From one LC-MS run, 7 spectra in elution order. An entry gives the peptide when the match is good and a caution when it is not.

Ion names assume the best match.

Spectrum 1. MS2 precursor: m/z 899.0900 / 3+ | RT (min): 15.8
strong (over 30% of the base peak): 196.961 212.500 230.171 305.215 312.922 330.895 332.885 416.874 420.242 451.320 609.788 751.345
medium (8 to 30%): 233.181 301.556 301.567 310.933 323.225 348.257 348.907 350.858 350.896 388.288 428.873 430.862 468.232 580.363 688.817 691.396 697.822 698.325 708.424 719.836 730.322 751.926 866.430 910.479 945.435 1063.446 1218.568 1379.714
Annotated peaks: y1 = 451.32, y2 = 580.36, y3 = 708.42, y5 = 910.48, b1 = 420.24, b4 = 751.35, y3-NH3 = 691.40, b8-H3PO4 = 1218.57, b8-H3PO4++ = 609.79, intact tag = 305.22
Interpretation: (tmtpro)-DSEDNRQS(ph)PAVNSSDQEK(tmtpro) isolated at M+1
Certainty: fairly confident
Next best: none

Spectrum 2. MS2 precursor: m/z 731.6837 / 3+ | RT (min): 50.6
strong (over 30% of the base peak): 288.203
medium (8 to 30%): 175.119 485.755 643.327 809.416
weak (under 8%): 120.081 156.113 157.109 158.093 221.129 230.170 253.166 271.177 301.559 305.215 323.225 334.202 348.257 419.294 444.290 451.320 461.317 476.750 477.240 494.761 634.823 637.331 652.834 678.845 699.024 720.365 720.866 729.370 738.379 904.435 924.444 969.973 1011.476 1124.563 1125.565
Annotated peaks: y1 = 175.12, y2 = 288.20, y5 = 637.33, y6 = 738.38, y7 = 809.42, y8 = 924.44, y9 = 1011.48, y10 = 1124.56, b1 = 461.32, y1-H2O = 157.11, y1-NH3 = 158.09, y2-NH3 = 271.18, y6-H2O = 720.37, b3-H3PO4++ = 334.20, b6-H3PO4++ = 485.76, b9-H3PO4++ = 643.33, b10-H3PO4++ = 678.85, b11-H3PO4++ = 729.37, F immonium = 120.08, intact tag = 305.22, y10 M+1 = 1125.57
Interpretation: (tmtpro)-RHS(ph)TSDLSDATFSDIR isolated at M+1
Certainty: fairly confident
Next best: (tmtpro)-RHSTS(ph)DLSDATFSDIR isolated at M+1 [doubtful]
The peaks do not settle the modification site.

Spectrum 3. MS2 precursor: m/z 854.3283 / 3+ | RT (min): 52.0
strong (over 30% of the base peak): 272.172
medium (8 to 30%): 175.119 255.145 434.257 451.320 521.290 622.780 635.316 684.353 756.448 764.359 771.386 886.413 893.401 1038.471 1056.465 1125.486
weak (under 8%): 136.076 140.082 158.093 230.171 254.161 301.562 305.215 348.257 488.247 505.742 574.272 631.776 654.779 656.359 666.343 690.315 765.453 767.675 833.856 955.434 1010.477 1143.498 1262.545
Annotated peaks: y1 = 175.12, y2 = 272.17, y4 = 488.25, y5 = 635.32, y6 = 764.36, y7 = 893.40, y8 = 1056.47, b1 = 434.26, b2 = 521.29, b3 = 684.35, b4 = 771.39, b5 = 886.41, y1-NH3 = 158.09, y2-H2O = 254.16, y2-NH3 = 255.15, y9-H3PO4 = 1125.49, y10-H3PO4 = 1262.55, y10-H3PO4++ = 631.78, b3-H2O = 666.34, b6-H3PO4 = 955.43, a3 = 656.36, Y immonium = 136.08, intact tag = 305.22
Interpretation: (tmtpro)-ESYSDS(ph)M(ox)HS(ph)YEEFSEPR isolated at M+1
Certainty: confident
Next best: none

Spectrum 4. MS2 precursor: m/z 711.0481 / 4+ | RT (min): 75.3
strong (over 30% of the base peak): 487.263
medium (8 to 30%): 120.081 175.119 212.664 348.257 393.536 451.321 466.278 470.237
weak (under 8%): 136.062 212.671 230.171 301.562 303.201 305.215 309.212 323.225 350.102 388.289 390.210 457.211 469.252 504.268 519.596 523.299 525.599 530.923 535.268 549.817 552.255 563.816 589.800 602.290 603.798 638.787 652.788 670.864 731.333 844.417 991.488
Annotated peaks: y1 = 175.12, y3 = 390.21, y4 = 487.26, y5 = 602.29, y6 = 731.33, y7 = 844.42, y8 = 991.49, b2++ = 309.21, y4-H2O = 469.25, y4-NH3 = 470.24, b7-H3PO4++ = 652.79, internal SM(ox)D = 350.10, F immonium = 120.08, intact tag = 305.22
Interpretation: (tmtpro)-RRS(ph)S(ph)S(ph)FHVSM(ox)DFLEDPSQR
Certainty: leaning
Next best: (tmtpro)-RRSS(ph)S(ph)FHVS(ph)M(ox)DFLEDPSQR [doubtful]; (tmtpro)-RRS(ph)S(ph)SFHVS(ph)M(ox)DFLEDPSQR [doubtful]; (tmtpro)-RRS(ph)SS(ph)FHVS(ph)M(ox)DFLEDPSQR [doubtful]
The peaks do not settle the modification site.

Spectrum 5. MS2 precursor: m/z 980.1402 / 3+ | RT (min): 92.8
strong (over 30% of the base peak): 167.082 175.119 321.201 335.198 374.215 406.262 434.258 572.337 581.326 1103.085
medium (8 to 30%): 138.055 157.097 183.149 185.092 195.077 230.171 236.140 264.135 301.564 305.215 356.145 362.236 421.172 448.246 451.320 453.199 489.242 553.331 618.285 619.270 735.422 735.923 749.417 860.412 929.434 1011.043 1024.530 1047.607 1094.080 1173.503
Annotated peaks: y1 = 175.12, y3 = 374.22, y4 = 489.24, y5 = 618.29, y7 = 860.41, b1 = 434.26, b2 = 581.33, b4 = 749.42, y8-H3PO4 = 929.43, y10-H3PO4 = 1173.50, a1 = 406.26, a2 = 553.33, intact tag = 305.22
Interpretation: (tmtpro)-EFPALEQK(tmtpro)DEDS(ph)LEEDAQR isolated at M+1
Certainty: confident
Next best: none

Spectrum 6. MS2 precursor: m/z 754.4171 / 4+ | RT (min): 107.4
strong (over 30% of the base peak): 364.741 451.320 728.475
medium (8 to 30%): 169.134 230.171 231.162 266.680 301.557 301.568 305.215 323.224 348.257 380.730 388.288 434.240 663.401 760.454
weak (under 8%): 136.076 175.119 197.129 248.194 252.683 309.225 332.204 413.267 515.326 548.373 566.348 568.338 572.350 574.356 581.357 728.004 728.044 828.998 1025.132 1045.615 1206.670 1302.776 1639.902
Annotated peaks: y1 = 451.32, y2 = 566.35, y3 = 663.40, y3++ = 332.20, y4 = 760.45, y4++ = 380.73, b1++ = 231.16, b2++ = 266.68, b3++ = 323.22, b2-NH3 = 515.33, b4-H3PO4 = 728.48, b4-H3PO4++ = 364.74, b5-H3PO4++ = 413.27, internal PV-CO = 169.13, internal PV = 197.13, Y immonium = 136.08, intact tag = 305.22
Interpretation: (tmtpro)-RAIT(ph)PPVAS(ph)PVGRPLYLPPDK(tmtpro) isolated at M+2
Certainty: leaning
Next best: (tmtpro)-RAIT(ph)PPVASPVGRPLY(ph)LPPDK(tmtpro) isolated at M+2 [doubtful]
The peaks do not settle the modification site.

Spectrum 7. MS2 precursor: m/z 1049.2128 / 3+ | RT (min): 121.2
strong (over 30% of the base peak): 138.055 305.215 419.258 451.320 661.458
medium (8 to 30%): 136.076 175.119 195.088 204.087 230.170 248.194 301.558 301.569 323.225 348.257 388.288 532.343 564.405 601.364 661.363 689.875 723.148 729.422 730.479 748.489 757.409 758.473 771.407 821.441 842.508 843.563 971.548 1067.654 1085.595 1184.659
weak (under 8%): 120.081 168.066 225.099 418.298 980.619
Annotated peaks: y1 = 451.32, y2 = 564.41, y3 = 661.46, b1 = 419.26, b2 = 532.34, y4-H3PO4 = 730.48, y5-H3PO4 = 843.56, y6-H3PO4 = 980.62, y7-H3PO4 = 1067.65, b3-H3PO4 = 601.36, b4-H3PO4 = 729.42, b5-H3PO4 = 842.51, b6-H3PO4 = 971.55, b7-H3PO4 = 1085.60, b8-H3PO4 = 1184.66, b9-H3PO4++ = 661.36, b10-H3PO4++ = 689.88, b11-H3PO4++ = 771.41, internal HG = 195.09, internal SH = 225.10, Y immonium = 136.08, intact tag = 305.22
Interpretation: (tmtpro)-NLS(ph)QIENVHGYVLQSHIS(ph)PLK(tmtpro) isolated at M+1
Certainty: fairly confident
Next best: none

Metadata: The sample was sourced from Mus musculus. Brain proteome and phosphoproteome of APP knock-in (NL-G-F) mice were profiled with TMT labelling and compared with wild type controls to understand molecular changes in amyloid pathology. Experimental condition: material: brain. The enzyme used for digestion was trypsin. MS/MS on Q Exactive HF, fragmentation by HCD.